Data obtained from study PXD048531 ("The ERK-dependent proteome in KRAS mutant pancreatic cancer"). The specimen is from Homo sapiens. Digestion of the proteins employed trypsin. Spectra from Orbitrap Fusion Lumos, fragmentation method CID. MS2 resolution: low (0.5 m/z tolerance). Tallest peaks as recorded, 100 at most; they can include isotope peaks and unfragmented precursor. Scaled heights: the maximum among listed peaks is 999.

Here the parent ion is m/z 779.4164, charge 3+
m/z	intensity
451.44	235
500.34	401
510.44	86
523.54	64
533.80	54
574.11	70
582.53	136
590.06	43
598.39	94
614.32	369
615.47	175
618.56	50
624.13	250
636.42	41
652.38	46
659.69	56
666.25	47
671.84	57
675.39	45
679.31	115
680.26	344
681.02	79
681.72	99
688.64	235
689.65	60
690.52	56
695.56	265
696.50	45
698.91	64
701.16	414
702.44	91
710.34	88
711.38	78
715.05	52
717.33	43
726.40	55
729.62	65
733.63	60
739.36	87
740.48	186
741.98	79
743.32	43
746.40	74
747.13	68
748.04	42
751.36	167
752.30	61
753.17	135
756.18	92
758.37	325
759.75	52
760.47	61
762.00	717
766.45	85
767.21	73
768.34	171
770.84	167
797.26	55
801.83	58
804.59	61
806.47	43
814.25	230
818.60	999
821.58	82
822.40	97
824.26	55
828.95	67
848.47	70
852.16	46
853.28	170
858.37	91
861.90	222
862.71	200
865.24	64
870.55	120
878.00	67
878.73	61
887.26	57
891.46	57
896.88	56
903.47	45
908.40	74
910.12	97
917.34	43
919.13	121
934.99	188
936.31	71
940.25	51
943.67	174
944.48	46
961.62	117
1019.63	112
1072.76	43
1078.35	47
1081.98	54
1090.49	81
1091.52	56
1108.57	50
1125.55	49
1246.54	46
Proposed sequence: (+304.21)-GWFPVQQVEFISNPEVR (0.99)
Modifications: a TMTpro tag on the N-terminus | Formula: C103[13C]7H163N25[15N]2O29 | Calculated monoisotopic mass: 2335.2286 Da | Error: -0.5 ppm | Bond coverage: 9 of 16 | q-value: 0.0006 | Neutral mass: 2335.227 Da | Order not fixed by the main ion series: G1-F3, P4-V5, Q7-V8, P14-R17
Interpreted peaks:
- b11^2, 818.60
- b10^2, 762.00
- y6, 701.16
- y4, 500.34
- y5, 614.32
- b3, 695.56
- b8^2, 624.13
- b9^2, 688.64
- y7, 814.25
- b12^2, 861.90
- y5 iso1, 615.47
- b10-H2O^2, 753.17
- b13^2, 919.13
- y8, 961.62
- b9-H2O^2, 679.31
- b6, 1019.63
- b13-H2O^2, 910.12
- y14^2, 821.58
- y9, 1090.49
- b5, 891.46
- y9 iso1, 1091.52
- b8, 1246.54
- b3 iso1, 696.50